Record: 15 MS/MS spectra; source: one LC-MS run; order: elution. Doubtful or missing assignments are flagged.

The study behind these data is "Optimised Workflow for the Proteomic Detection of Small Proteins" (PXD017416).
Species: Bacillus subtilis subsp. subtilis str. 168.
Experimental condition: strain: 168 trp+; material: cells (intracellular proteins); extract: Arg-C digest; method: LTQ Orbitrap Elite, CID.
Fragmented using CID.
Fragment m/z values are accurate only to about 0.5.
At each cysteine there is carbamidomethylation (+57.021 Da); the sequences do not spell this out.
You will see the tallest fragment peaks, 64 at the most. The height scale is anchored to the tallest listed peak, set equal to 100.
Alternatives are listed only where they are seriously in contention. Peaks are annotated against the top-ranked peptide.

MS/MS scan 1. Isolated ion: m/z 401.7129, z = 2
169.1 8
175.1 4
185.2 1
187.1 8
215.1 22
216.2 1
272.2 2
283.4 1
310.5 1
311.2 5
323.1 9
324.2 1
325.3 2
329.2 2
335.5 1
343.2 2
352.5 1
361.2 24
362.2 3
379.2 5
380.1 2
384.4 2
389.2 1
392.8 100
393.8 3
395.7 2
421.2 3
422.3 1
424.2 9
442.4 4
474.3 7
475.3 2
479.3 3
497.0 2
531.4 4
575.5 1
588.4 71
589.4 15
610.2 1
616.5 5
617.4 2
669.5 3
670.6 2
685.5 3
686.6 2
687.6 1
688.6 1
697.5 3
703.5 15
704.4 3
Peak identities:
- y1 +R, 175.1
- y2 +W, 361.2
- y3 +I, 474.3
- y4 +G, 531.4
- y5 +G, 588.4
- y6 +D, 703.5
- b2 +VD, 215.1
- b5 +GGI, 442.4
- b4-H2O, 311.2
- b5-H2O, 424.2
- precursor-H2O++, 392.8
- y2 13C, 362.2
- y3 13C, 475.3
- y5 13C, 589.4
- y6 13C, 704.4
Match: VDGGIWR
Match probability: 99%

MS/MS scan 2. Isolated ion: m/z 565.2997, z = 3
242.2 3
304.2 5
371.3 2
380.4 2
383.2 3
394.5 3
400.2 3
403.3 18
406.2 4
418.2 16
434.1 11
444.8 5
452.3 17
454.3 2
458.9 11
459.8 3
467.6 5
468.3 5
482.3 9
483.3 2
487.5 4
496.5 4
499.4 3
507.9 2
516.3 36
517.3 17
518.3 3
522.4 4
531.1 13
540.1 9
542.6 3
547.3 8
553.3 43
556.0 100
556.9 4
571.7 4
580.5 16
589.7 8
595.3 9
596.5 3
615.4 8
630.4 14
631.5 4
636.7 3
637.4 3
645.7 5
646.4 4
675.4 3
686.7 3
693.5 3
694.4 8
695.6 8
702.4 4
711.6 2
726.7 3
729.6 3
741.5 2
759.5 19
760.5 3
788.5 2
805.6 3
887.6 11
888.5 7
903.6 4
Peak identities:
- y2 +ER, 304.2
- y3 +V, 403.3
- y4 +I, 516.3
- y5 +V, 615.4
- y6 +S, 702.4
- y7 +G, 759.5
- y8++ +E, 444.8
- b2 +QI, 242.2
- b7, 693.5
- b9++ +LE, 468.3
- b13++, 646.4
- y4-NH3, 499.4
- y7-H2O, 741.5
- b5-H2O, 547.3
- b7-H2O, 675.4
Match: QIAHN[+0.9840]AGLEGSVIVER
Match probability: 60%
Alternatives: Q[+0.9840]IAHNAGLEGSVIVER [30%]
Same sequence; the site is what is uncertain.

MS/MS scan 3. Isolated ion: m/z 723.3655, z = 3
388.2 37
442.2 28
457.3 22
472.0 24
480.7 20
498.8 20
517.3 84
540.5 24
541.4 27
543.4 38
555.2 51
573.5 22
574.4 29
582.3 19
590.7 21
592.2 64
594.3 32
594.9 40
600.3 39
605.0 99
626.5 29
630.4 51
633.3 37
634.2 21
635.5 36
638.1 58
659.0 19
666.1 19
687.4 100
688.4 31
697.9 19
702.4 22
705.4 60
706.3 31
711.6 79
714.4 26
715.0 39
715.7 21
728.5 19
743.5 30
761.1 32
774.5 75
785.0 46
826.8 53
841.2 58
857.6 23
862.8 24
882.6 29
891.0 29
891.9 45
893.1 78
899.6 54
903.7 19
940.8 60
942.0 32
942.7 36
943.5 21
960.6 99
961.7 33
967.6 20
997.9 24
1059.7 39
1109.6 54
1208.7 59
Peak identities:
- y3 +VNR, 388.2
- y4 +E, 517.3
- y5 +L, 630.4
- y6 +G, 687.4
- y7 +S, 774.5
- y9 +GE, 960.6
- y9++, 480.7
- y10 +V, 1059.7
- y12++ +PL, 635.5
- y15++ +QGN, 785.0
- y17++ +GV, 862.8
- y18++ +G, 891.9
- b6, 600.3
- b7 +Q, 728.5
- b9 +GN, 899.6
- b10++ +P, 498.8
- b11 +L, 1109.6
- b11++, 555.2
- b12 +V, 1208.7
- b12++, 605.0
- b13++ +G, 633.3
- b14++ +E, 697.9
- b17++ +SGL, 826.8
- b18++ +E, 891.0
- b19++ +V, 940.8
- b20++ +N, 997.9
- y12-H2O++, 626.5
- b6-H2O, 582.3
- y6 13C, 688.4
- y9 13C, 961.7
Match: VWTGGVQGNPLVGESGLEVNR
Match probability: 90%

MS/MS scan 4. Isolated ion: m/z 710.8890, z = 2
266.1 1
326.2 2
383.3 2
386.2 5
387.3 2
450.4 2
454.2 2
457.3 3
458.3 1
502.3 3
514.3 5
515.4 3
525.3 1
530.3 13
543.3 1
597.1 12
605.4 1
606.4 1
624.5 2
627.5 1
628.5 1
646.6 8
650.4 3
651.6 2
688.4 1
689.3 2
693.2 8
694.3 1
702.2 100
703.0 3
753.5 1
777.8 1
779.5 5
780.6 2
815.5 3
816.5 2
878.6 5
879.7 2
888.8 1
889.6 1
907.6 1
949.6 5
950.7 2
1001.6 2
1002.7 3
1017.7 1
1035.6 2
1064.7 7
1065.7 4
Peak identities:
- y4, 450.4
- y6 +SI, 650.4
- y7 +E, 779.5
- y8 +V, 878.6
- y9 +A, 949.6
- y10 +D, 1064.7
- y11++ +K, 597.1
- y12++ +V, 646.6
- b7++, 386.2
- b4-H2O, 454.2
- precursor-H2O++, 702.2
- y6 13C, 651.6
- y7 13C, 780.6
- y8 13C, 879.7
- y9 13C, 950.7
- y10 13C, 1065.7
Match: EVKDAVESIFGVK
Match probability: 99%

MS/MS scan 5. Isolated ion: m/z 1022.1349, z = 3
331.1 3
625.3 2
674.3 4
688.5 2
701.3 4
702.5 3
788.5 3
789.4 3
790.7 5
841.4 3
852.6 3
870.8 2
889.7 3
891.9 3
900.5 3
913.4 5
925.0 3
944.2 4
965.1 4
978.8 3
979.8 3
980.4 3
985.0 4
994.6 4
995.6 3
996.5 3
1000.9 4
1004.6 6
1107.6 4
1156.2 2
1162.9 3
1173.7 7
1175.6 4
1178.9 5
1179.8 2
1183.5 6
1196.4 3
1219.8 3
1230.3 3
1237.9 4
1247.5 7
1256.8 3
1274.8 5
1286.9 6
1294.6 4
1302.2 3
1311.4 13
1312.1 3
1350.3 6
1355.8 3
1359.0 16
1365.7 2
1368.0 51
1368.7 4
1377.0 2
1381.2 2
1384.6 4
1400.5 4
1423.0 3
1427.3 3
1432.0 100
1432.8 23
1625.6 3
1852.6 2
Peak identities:
- y10, 1178.9
- b10, 1237.9
- b12 +GA, 1365.7
- b16++, 870.8
- b17++ +F, 944.2
- b22++, 1247.5
- b23++ +Q, 1311.4
- b24++ +L, 1368.0
- b25++ +K, 1432.0
- b10-H2O, 1219.8
- b24-H2O++, 1359.0
- y10 13C, 1179.8
Match: M[+15.9949]ISDLKSMWEGASSEAFADQYEQLKPS
Match probability: 60%
Alternatives: MISDLKSM[+15.9949]WEGASSEAFADQYEQLKPS [35%]
Same sequence; the site is what is uncertain.

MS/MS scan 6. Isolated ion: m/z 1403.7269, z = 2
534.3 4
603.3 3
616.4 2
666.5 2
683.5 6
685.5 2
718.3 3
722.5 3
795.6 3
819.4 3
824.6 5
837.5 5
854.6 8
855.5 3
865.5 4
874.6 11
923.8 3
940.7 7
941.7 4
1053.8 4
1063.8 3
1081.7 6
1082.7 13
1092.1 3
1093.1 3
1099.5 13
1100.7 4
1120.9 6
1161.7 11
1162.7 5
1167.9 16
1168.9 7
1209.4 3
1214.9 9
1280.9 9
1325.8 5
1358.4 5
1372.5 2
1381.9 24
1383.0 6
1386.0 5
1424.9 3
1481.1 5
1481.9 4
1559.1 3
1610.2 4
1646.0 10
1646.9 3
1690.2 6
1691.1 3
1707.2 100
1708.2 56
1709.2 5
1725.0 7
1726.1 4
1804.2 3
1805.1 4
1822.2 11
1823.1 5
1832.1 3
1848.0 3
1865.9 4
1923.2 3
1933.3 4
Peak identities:
- y6, 683.5
- y8 +QE, 940.7
- y9 +I, 1053.8
- y10 +N, 1167.9
- y11 +I, 1280.9
- y12 +T, 1381.9
- y13 +V, 1481.1
- y14 +E, 1610.2
- y15 +P, 1707.2
- y16 +D, 1822.2
- y17 +T, 1923.2
- y20++ +GPY, 1120.9
- y22++ +TS, 1214.9
- b10, 1099.5
- b12 +PE, 1325.8
- b17, 1865.9
- y6-NH3, 666.5
- y7-NH3, 795.6
- y8-NH3, 923.8
- y15-NH3, 1690.2
- y16-H2O, 1804.2
- y16-NH3, 1805.1
- b8-H2O, 865.5
- b10-H2O, 1081.7
- b17-H2O, 1848.0
- a16, 1725.0
- y8 13C, 941.7
- b10 13C, 1100.7
- y10 13C, 1168.9
- y12 13C, 1383.0
- y15-NH3 13C, 1691.1
- y15 13C, 1708.2
- y16 13C, 1823.1
Match: VYDTSGPYTDPEVTINIQEGLKPLR selected as M+1
Match probability: 99%

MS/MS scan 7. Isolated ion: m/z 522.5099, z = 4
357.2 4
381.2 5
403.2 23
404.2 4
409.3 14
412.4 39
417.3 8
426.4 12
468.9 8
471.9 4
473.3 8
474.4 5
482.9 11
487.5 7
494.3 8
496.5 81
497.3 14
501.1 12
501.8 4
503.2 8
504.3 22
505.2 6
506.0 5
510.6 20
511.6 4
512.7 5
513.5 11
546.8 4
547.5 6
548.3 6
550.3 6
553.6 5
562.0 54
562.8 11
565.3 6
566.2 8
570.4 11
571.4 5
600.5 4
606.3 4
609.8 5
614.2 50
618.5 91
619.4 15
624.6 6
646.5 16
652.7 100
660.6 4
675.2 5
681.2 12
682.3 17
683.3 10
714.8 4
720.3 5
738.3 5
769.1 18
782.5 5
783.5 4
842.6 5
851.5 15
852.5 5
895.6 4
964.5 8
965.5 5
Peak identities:
- y3 +PMR, 403.2
- y4 +F, 550.3
- y8++, 496.5
- y9++ +M, 562.0
- y10++ +L, 618.5
- y15+++, 614.2
- y16+++ +D, 652.7
- b6, 738.3
- b7 +L, 851.5
- b7++, 426.4
- b8 +L, 964.5
- b8++, 482.9
- b13++, 769.1
- b14++ +F, 842.6
- b4-H2O, 504.3
- b6-H2O, 720.3
- a4, 494.3
- y3 13C, 404.2
- b7 13C, 852.5
- b8 13C, 965.5
Match: MDFKDTLLMPKTDFPMR selected as M+1
Match probability: 99%

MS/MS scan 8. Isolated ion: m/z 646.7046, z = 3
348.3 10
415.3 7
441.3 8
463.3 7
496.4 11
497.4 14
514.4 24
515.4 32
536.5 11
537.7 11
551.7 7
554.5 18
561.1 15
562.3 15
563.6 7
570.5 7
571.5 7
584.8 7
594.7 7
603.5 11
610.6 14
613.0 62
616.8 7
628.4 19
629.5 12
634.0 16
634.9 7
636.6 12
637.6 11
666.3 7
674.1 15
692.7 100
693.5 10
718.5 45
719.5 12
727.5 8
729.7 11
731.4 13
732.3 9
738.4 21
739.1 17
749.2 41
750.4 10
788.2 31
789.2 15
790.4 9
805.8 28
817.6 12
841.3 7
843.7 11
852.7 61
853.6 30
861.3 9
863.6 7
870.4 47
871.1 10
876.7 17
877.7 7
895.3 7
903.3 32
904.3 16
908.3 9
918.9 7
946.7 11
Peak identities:
- y4, 348.3
- y5 +D, 463.3
- y8 +GVV, 718.5
- y9 +V, 817.6
- y10 +E, 946.7
- y12++ +LK, 594.7
- y14++ +PV, 692.7
- y15++ +L, 749.2
- y16++ +L, 805.8
- y17++ +E, 870.4
- y18++ +P, 918.9
- y18+++, 613.0
- b4, 441.3
- b5 +L, 554.5
- b8 +PVL, 863.6
- b9++ +K, 496.4
- b10++ +E, 561.1
- b11++ +V, 610.6
- b14++ +GVV, 738.4
- b5-H2O, 536.5
- y8 13C, 719.5
Match: TPELLPVLKEVGVVDSGGK selected as M+1
Match probability: 99%

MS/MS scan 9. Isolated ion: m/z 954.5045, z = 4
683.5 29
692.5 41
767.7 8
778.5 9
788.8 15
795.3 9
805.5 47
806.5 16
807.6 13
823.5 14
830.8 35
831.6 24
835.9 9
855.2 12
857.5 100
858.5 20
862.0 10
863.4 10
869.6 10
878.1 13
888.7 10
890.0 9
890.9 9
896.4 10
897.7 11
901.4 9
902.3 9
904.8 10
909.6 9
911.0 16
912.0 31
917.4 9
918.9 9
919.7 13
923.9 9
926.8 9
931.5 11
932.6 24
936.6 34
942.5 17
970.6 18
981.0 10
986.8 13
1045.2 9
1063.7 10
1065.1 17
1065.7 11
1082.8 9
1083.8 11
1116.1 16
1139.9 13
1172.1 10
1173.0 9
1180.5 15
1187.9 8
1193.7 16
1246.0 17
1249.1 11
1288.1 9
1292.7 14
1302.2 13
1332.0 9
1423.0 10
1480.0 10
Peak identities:
- y7, 857.5
- y8 +I, 970.6
- b19++, 1082.8
- b22+++ +INV, 830.8
- b23++ +I, 1302.2
- y10-H2O, 1193.7
- b16++ or y15++, 890.0
- y7 13C, 858.5
Match: LAAPLNKQDFHMPIDSEQQINVIQIIPNQLETR selected as M+1
Match probability: 45%
Alternatives: LAAPLNKQDFHMPIDSEQQIN[+0.9840]VIQIIPNQLETR [15%]; LAAPLNKQDFHMPIDSEQQ[+0.9840]INVIQIIPNQLETR [10%]; LAAPLN[+0.9840]KQDFHMPIDSEQQINVIQIIPNQLETR [5%]
Deamidation and a 13C precursor both add about 1 Da.

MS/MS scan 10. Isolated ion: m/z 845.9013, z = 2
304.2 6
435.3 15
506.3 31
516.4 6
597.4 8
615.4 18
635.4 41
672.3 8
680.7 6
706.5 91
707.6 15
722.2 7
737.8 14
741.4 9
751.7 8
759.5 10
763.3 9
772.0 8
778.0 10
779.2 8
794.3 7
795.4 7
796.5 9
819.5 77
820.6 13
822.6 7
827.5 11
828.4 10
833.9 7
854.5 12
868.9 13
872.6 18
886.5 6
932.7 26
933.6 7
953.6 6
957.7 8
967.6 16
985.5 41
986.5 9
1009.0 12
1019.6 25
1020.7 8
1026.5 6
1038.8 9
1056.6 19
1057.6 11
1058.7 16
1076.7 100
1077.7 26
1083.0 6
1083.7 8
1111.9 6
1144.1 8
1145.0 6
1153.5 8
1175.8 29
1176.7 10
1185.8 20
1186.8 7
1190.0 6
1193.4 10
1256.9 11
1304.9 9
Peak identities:
- y2 +ER, 304.2
- y3 +M, 435.3
- y4 +A, 506.3
- y5 +E, 635.4
- y6 +A, 706.5
- y7 +I, 819.5
- y8 +L, 932.7
- y9 +S, 1019.6
- y10 +G, 1076.7
- y11 +V, 1175.8
- y12 +E, 1304.9
- b5, 516.4
- b6 +V, 615.4
- b7 +G, 672.3
- b8 +S, 759.5
- b9 +L, 872.6
- b10 +I, 985.5
- b11 +A, 1056.6
- b12 +E, 1185.8
- b13 +A, 1256.9
- y10-H2O, 1058.7
- b6-H2O, 597.4
- b8-H2O, 741.4
- b9-H2O, 854.5
- b10-H2O, 967.6
- y6 13C, 707.6
- y7 13C, 820.6
- y8 13C, 933.6
- b10 13C, 986.5
- y9 13C, 1020.7
- b11 13C, 1057.6
- y10 13C, 1077.7
- y11 13C, 1176.7
- b12 13C, 1186.8
Match: AADEEVGSLIAEAMER
Match probability: 99%

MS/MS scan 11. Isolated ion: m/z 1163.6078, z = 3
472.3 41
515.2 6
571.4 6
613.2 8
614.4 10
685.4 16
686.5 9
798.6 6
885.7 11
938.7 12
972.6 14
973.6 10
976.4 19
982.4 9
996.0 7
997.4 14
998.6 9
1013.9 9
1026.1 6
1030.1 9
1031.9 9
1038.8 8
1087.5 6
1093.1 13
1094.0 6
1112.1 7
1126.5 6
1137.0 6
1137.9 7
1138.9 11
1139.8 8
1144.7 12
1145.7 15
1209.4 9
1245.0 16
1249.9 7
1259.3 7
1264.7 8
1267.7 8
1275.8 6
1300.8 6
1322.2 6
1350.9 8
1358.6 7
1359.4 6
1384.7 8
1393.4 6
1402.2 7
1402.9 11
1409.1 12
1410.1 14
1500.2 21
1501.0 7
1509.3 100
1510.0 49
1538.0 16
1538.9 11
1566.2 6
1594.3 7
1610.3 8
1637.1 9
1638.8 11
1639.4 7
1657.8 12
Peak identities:
- y4, 472.3
- y5 +V, 571.4
- y6 +N, 685.4
- y7 +I, 798.6
- y8 +S, 885.7
- y9 +S, 972.6
- y14, 1538.0
- y15 +T, 1638.8
- y19++, 1030.1
- b9, 938.7
- b12 +TVE, 1267.7
- b23++, 1259.3
- b28++, 1509.3
- b31++ +PEA, 1657.8
- b12-H2O, 1249.9
- b21++ or b11, 1138.9
- b26++ or a13, 1402.9
- y6 13C, 686.5
- y9 13C, 973.6
- y14 13C, 1538.9
Match: ANPSLLDKVTVEYYGAQ[+0.9840]TPLNQLSSINVPEAR
Match probability: 45%
Alternatives: ANPSLLDKVTVEYYGAQTPLNQ[+0.9840]LSSINVPEAR [15%]; ANPSLLDKVTVEYYGAQTPLN[+0.9840]QLSSINVPEAR [10%]; ANPSLLDKVTVEYYGAQTPLNQLSSINVPEAR selected as M+1 [5%]

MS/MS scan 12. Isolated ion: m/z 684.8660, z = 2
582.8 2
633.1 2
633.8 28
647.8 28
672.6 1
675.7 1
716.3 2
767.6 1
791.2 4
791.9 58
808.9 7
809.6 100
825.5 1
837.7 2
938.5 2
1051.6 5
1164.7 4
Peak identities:
- b7, 825.5
- b8 +L, 938.5
- b9 +L, 1051.6
- b10 +L, 1164.7
Match: LLEDPEQLLLEG
Match probability: 90%

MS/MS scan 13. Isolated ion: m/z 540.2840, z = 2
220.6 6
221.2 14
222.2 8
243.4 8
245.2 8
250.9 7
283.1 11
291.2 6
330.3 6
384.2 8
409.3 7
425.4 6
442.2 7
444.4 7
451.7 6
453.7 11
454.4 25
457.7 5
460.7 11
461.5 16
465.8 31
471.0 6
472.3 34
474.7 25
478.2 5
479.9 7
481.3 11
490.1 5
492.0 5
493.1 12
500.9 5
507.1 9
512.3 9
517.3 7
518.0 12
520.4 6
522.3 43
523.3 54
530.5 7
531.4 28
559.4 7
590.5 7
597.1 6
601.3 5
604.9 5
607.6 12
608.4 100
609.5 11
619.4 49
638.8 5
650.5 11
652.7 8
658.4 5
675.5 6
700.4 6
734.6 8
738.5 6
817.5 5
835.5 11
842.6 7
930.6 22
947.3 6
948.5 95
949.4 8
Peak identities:
- y2 +IL, 245.2
- y4 +DT, 461.5
- y5 +F, 608.4
- b5, 472.3
- b6 +F, 619.4
- b7 +D, 734.6
- b8 +T, 835.5
- b9 +I, 948.5
- y5-H2O, 590.5
- b5-H2O, 454.4
- b8-H2O, 817.5
- b9-H2O, 930.6
- precursor-H2O++, 531.4
- y5 13C, 609.5
- b9 13C, 949.4
Match: AVDSVFDTIL
Match probability: 99%

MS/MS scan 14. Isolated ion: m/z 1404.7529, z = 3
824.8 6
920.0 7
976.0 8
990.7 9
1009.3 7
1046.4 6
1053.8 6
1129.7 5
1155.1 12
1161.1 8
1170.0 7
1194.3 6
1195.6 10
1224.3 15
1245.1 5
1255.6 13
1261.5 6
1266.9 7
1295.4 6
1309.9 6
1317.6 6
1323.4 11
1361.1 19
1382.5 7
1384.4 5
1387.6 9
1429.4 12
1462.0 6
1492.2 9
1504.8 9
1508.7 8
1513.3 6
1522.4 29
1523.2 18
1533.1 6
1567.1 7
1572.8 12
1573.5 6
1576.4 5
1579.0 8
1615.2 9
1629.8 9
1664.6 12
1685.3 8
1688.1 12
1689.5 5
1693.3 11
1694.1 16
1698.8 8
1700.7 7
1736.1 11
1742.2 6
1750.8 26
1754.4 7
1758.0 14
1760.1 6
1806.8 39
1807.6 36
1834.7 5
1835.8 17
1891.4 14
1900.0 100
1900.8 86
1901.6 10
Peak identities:
- y28++, 1533.1
- y29++ +S, 1576.4
- y31++ +PF, 1698.8
- y36+++, 1309.9
- b24++, 1323.4
- b26++ +IV, 1429.4
- b28++ +SV, 1522.4
- b29++ +T, 1572.8
- b30++ +L, 1629.8
- b31++ +E, 1694.1
- b32++ +L, 1750.8
- b33++ +L, 1806.8
- b34++ +G, 1835.8
- b34+++, 1224.3
- b35++ +E, 1900.0
- y31-H2O++, 1689.5
- b28-H2O++, 1513.3
- b38+++ or y38-H2O+++, 1361.1
Match: ITAPHTPVPFSPVLEDQ[+0.9840]YLPTPDKIVSVTLELLGEPALN
Match probability: 65%

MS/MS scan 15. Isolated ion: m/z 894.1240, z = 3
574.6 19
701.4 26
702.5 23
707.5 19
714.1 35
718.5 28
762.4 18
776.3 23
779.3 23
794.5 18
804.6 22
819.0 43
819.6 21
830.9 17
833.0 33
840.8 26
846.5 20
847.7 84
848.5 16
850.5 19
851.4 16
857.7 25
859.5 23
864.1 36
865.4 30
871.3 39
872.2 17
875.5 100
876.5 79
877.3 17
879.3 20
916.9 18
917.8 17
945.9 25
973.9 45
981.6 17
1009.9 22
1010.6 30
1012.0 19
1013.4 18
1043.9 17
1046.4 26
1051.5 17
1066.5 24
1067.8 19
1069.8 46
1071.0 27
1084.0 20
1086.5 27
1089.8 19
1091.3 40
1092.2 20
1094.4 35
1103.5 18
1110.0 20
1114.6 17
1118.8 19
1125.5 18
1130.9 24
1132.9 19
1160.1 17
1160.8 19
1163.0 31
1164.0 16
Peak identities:
- y8, 846.5
- y10 +EA, 1046.4
- y22++, 1163.0
- b8, 871.3
- b19++, 1010.6
- b21++ +SV, 1103.5
- b22++ +L, 1160.1
- b21-H2O++, 1094.4
- b8 13C, 872.2
Match: IELIASEN[+0.9840]FVSEAVMEAQGSVLTNK
Match probability: 40%
Alternatives: IELIASENFVSEAVMEAQGSVLTNK selected as M+1 [25%]
Deamidation and a 13C precursor both add about 1 Da.